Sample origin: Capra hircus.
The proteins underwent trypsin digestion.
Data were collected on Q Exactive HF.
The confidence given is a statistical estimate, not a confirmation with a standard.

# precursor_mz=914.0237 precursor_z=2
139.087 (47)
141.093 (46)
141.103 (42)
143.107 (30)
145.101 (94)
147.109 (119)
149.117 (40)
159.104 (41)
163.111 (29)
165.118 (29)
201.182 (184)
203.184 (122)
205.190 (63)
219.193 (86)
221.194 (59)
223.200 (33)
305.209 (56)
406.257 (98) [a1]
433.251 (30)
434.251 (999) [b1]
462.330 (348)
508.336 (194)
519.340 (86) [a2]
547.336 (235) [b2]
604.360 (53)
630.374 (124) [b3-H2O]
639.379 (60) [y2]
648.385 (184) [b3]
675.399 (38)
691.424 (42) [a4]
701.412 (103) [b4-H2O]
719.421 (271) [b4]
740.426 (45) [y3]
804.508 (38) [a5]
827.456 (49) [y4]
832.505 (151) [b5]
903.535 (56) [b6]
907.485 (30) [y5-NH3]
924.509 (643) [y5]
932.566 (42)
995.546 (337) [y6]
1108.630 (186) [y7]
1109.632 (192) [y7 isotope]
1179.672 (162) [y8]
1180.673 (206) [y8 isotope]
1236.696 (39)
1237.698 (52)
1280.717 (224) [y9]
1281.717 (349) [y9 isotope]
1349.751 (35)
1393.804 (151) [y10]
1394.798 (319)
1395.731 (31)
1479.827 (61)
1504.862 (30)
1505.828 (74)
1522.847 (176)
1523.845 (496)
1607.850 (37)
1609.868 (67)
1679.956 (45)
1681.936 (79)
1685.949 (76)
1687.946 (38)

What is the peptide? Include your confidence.
[iTRAQ8plex]-EITALAPSTM[Carbamidomethyl]K[iTRAQ8plex] (prob. 90%)

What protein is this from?
Actin, cytoplasmic 1 (A0A8C2RH87), residues 316 to 326 (not unique: other genes encoding it, 17).

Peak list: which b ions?
b1, b2, b3, b4, b5 and b6.

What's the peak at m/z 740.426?
The ion y3 accounts for m/z 740.426: the last 3 residues (TMK), charge 1+.

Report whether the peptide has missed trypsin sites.
None.